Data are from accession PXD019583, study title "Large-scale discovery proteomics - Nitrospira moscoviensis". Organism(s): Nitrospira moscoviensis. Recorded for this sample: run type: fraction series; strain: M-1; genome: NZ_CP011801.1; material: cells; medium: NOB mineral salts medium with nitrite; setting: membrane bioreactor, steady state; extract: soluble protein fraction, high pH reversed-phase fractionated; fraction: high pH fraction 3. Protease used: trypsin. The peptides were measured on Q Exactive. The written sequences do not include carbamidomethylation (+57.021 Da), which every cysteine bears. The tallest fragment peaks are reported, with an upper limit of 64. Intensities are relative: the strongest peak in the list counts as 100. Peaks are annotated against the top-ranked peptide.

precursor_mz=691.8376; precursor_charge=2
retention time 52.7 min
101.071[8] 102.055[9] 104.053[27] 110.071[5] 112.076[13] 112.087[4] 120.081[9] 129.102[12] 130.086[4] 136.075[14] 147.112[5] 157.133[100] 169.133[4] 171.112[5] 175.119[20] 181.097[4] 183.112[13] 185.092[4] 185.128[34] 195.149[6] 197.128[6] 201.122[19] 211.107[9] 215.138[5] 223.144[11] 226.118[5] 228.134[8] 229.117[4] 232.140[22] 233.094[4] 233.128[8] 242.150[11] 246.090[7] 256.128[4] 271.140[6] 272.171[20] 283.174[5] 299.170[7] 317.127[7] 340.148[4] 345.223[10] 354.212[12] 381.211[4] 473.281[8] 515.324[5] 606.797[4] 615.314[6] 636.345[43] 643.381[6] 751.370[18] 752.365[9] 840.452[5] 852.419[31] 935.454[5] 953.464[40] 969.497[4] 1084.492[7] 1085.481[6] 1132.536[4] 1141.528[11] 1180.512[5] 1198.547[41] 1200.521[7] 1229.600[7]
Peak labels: 175.119 (y1) | 232.140 (y2) | 345.223 (y3) | 473.281 (y4) | 636.345 (y5) | 751.370 (y6) | 852.419 (y7) | 953.464 (y8) | 1141.528 (y10) | 1198.547 (y11) | 185.128 (b2) | 242.150 (b3) | 299.170 (b4) | 935.454 (y8-18) | 157.133 (a2) | 171.112 (int. LG) | 228.134 (int. LGG) | 233.094 (int. MT) | 246.090 (int. GGM) | 101.071 (imm(Q)) | 104.053 (imm(M)) | 112.087 (imm(R-17)) | 136.075 (imm(Y))
Possible sequences:
1. ALGGMTTDYQIGR	0.99
Modifications: none; Elemental formula: C58H95N17O20S; Mass error: -3.9 ppm; Intensity explained: 62%; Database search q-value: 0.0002; Organism: Nitrospira moscoviensis